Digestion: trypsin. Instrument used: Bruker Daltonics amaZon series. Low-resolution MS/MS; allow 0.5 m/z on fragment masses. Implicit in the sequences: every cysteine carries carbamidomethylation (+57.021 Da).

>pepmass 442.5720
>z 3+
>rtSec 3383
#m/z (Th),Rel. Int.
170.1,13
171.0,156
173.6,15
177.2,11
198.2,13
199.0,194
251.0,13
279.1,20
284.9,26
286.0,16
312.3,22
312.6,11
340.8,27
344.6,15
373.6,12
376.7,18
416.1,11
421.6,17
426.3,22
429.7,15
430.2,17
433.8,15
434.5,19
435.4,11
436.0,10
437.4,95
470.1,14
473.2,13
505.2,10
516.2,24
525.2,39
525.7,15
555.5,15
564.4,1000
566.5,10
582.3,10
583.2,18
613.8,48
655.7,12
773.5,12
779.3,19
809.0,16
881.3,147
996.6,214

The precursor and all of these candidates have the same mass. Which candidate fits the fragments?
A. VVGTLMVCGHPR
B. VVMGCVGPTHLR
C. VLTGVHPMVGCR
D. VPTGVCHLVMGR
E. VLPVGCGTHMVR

Result: B, VVMGCVGPTHLR.

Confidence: confident, 99%
Identified fragments: a2+ 171.0, b2+ 199.0, y6++ 340.8, y10++ 564.4, y11++ 613.8, y9+ 996.6